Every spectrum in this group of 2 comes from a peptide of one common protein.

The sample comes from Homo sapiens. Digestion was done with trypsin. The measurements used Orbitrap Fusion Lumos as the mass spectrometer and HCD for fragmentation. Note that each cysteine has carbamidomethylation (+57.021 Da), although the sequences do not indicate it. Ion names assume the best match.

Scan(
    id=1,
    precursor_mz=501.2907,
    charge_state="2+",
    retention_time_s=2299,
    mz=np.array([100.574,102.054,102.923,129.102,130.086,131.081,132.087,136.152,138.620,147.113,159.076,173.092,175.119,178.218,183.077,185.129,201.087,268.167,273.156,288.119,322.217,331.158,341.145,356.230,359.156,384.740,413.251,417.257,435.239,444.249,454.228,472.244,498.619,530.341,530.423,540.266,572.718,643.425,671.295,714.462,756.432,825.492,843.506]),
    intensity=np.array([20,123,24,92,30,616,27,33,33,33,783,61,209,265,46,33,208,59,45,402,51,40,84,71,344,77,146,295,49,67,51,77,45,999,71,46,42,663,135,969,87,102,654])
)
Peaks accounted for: y1 +R 175.119, y2 +K(gg) 417.257, y3 +L 530.341, y4 +I 643.425, y4++ 322.217, y5 +A 714.462, y6 +E 843.506, b2 +SA 159.076, b3 +E 288.119, b4 +A 359.156, b5 +I 472.244, y6-H2O 825.492, y6-H2O++ 413.251, b4-H2O 341.145, b5-H2O 454.228, a2 131.081, internal-AE-CO 173.092, internal-AE-H2O 183.077, internal-AI 185.129, internal-AE 201.087, internal-LK(gg) 356.230, E immonium 102.054
Possible identities: {"SAEAILK(gg)R": 0.99}

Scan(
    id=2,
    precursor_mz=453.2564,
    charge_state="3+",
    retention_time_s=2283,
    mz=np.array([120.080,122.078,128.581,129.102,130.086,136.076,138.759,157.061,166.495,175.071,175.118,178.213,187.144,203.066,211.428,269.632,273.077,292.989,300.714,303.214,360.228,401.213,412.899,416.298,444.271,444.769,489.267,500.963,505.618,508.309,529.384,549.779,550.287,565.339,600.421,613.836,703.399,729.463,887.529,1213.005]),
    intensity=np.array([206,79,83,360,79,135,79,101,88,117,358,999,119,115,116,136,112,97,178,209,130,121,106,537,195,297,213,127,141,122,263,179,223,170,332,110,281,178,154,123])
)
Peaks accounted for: y1 +R 175.118, y2 +K 303.214, y3 +L 416.298, y4 +I 529.384, y5 +A 600.421, y5++ 300.714, y6 +E 729.463, y8 +SA 887.529, y8++ 444.271, y9++ +K(gg) 565.339, internal-K(gg)SA 401.213
Possible identities: {"NNK(gg)SAEAILKR": 0.99}

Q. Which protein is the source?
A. Rabankyrin-5 (ANKFY1, Q9P2R3).

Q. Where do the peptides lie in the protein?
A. NNKSAEAILKR (849-859), SAEAILKR (852-859).

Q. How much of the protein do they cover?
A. Sequence coverage: 11/1169 residues, 1%.